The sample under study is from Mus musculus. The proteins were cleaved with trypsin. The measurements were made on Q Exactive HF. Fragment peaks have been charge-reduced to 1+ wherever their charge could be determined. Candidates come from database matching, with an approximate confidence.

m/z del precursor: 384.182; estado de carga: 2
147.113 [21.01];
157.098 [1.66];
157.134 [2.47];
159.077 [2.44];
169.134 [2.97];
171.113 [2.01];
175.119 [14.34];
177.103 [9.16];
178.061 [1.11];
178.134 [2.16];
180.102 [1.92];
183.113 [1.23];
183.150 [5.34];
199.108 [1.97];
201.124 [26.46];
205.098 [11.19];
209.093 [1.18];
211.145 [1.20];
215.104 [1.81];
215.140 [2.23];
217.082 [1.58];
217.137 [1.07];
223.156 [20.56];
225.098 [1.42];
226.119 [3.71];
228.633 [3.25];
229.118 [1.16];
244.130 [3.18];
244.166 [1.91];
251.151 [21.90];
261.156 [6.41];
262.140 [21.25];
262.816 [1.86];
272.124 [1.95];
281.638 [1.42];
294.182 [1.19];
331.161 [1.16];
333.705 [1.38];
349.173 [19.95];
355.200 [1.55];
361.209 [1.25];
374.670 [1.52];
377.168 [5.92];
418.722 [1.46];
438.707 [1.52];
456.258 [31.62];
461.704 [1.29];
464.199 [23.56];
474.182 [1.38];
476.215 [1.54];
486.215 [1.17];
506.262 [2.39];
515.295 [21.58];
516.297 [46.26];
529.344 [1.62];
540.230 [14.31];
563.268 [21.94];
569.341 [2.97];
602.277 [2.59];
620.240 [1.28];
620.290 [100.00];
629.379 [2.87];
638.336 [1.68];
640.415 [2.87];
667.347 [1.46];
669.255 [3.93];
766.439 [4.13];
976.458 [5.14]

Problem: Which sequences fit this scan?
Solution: {"FGVDSDK": "high, 99%"}

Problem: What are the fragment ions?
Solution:
147.113: y1
157.098: int. GV
177.103: a2
205.098: b2
215.104: int. VD
244.130: y2-18
262.140: y2
272.124: int. GVD
331.161: y3-18
349.173: y3
464.199: y4
563.268: y5
602.277: y6-18
620.290: y6

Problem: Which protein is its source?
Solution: Cyclin-T1 (Ccnt1, Q9QWV9), residues 27 to 33.

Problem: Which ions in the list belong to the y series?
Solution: y1, y2, y3, y4, y5 and y6.

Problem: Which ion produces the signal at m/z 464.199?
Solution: The peak at m/z 464.199 is y4: the last 4 residues (DSDK), charge 1+.